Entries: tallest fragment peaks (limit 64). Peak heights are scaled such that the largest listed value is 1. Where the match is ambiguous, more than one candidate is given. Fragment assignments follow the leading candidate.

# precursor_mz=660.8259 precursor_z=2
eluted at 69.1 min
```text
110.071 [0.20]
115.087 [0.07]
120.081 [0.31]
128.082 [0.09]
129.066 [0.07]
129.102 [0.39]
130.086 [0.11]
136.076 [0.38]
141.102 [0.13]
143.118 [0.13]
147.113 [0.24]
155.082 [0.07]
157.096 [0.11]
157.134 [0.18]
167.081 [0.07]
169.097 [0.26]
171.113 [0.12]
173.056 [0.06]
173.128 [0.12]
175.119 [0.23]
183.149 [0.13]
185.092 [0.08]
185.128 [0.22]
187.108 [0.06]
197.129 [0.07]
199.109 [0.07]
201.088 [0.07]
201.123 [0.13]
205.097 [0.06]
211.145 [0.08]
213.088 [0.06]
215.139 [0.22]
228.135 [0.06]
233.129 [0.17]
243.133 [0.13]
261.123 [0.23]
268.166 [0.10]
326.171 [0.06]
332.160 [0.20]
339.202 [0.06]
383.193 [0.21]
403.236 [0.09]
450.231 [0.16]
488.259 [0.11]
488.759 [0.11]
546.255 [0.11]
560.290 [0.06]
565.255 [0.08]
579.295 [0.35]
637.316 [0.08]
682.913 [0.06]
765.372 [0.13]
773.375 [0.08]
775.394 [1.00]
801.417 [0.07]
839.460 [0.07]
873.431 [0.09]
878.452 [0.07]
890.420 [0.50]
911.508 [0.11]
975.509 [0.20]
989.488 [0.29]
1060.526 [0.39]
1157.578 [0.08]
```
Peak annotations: 175.119 -> y1, 450.231 -> y4, 565.255 -> y5, 775.394 -> y7, 890.420 -> y8, 989.488 -> y9, 1060.526 -> y10, 1157.578 -> y11, 579.295 -> y11^2, 261.123 -> b2, 332.160 -> b3, 546.255 -> b5, 233.129 -> a2, 141.102 -> internal PA-28, 143.118 -> internal AV-28, 169.097 -> internal PA, 171.113 -> internal AV, 183.149 -> internal PL-28, 185.092 -> internal DP-28, 211.145 -> internal PL, 213.088 -> internal DP, 268.166 -> internal PAV, 326.171 -> internal DPL, 383.193 -> internal PAVD, 136.076 -> imm. Y
Sequence: YPAVDPLDSTSR, probability 0.99
Formula: C57H89N15O21
Calculated mass: 1319.6357 Da
Error: +1.1 ppm
Explained intensity: 55%
Bond coverage: 8 of 11
Peptide ends: one end was not made by the enzyme
Order taken from the database: P6-L7, S9-S11

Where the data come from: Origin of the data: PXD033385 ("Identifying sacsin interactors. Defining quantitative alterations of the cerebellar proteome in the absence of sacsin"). The study's record names Homo sapiens and Mus musculus. Protease used: trypsin. Fragmentation technique: HCD.